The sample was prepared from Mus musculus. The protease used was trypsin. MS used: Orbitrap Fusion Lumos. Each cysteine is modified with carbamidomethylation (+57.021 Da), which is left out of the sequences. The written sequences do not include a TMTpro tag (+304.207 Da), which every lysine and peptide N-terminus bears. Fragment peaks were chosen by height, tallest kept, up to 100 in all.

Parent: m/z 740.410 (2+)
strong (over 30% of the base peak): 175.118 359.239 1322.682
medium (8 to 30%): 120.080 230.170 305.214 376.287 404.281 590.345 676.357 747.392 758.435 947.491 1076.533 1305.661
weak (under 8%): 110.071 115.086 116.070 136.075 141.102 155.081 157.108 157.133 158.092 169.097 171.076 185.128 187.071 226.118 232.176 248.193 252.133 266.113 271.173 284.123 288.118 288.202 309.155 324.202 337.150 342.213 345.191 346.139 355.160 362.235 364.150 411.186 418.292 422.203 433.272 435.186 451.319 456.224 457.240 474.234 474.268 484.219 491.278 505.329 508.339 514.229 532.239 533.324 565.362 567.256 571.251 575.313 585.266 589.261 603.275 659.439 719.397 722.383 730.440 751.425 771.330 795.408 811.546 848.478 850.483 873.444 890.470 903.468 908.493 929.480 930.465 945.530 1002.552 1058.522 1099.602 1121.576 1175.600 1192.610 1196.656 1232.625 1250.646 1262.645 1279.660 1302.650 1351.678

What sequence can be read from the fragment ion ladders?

From precursor m/z 740.410 and charge 2+, the neutral mass comes to 1478.805 Da.

y series, read from the C-terminus, starting from water plus a proton (19.018):
y1 175.118: +156.100 = R
y2 288.202: +113.084 = L/I
y3 359.239: +71.037 = A
y4 474.268: +115.029 = D
y5 575.313: +101.045 = T
y6 722.383: +147.070 = F
y8 890.470: +168.087 = maybe A + P; order not shown
y9 947.491: +57.021 = G
y10 1076.533: +129.042 = E
Last y ion to MH+: 403.28 = V with the terminal +304.21

Reading the b ions from the N-terminus, with a proton (1.007) as the start:
b1 404.281: +403.274 = V with the terminal +304.21
b2 533.324: +129.043 = E
b3 590.345: +57.021 = G
b5 758.435: +168.090 = maybe A + P; order not shown
b ion 1121.576: +363.141 = a gap (residues unknown)
b ion 1192.610: +71.034 = A
The whole peptide (MH+ - H2O) lies 269.19 above the last b ion, matching maybe L/I + R; order not shown

So far the sequence reads VEG(168.090 Da)FTDALR, with masses in place of the unread parts. L stands for leucine or isoleucine, which have the same mass.

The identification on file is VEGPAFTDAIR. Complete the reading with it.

168.090 Da is PA, whose residues add up to 168.090.
Whole peptide: calculated 1478.805 Da, measured 1478.805.

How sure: 0.99
Annotated peaks: 175.118: y1, 288.202: y2, 359.239: y3, 474.268: y4, 575.313: y5, 722.383: y6, 890.470: y8, 947.491: y9, 1076.533: y10, 404.281: b1, 533.324: b2, 590.345: b3, 758.435: b5, 1121.576: b8, 1192.610: b9, 157.108: y1-H2O, 158.092: y1-NH3, 271.173: y2-NH3, 342.213: y3-NH3, 457.240: y4-NH3, 873.444: y8-NH3, 929.480: y9-H2O, 930.465: y9-NH3, 1058.522: y10-H2O, 376.287: a1, 505.329: a2, 730.440: a5, 226.118: GPA internal, 266.113: EGP-H2O internal, 284.123: EGP internal, 288.118: TDA internal, 346.139: FTD-H2O internal, 355.160: EGPA internal, 364.150: FTD internal, 435.186: AFTD internal, 532.239: PAFTD internal, 603.275: PAFTDA internal, 120.080: immonium F, 305.214: cleaved tag